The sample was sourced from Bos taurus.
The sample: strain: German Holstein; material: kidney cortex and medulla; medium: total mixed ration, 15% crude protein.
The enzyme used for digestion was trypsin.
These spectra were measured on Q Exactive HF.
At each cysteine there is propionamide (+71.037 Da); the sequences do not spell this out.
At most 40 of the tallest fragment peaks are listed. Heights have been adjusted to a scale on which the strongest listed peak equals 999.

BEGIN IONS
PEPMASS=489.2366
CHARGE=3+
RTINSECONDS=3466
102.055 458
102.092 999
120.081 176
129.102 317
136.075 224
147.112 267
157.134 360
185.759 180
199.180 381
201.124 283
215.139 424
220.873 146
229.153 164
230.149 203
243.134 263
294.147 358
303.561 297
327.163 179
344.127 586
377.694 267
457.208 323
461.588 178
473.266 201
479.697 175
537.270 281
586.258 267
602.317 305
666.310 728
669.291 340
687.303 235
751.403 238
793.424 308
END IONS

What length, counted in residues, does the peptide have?
It contains 13 residues.

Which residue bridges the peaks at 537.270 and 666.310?
The observed gap, 129.040, agrees with the residue mass of glutamate (E), 129.043.

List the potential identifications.
PMDIETIEGSVM[+15.9949]K
Probability correct: 99%

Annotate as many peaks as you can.
147.112 is y1; 294.147 is y2; 537.270 is y5; 666.310 is y6; 344.127 is b3; 457.208 is b4; 586.258 is b5; 687.303 is b6; 129.102 is y1-H2O; 230.149 is y2-CH4SO; 602.317 is y6-CH4SO; 669.291 is b6-H2O; 102.055 is immonium E

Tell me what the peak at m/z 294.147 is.
That's y2 at m/z 294.147, in other words the last 2 residues (MK), charge 1+.

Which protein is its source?
Pyruvate dehydrogenase E1 component subunit beta, mitochondrial (PDHB, P11966), residues 273 to 285.

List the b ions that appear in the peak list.
b3, b4, b5 and b6.

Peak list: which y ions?
y1, y2, y5 and y6.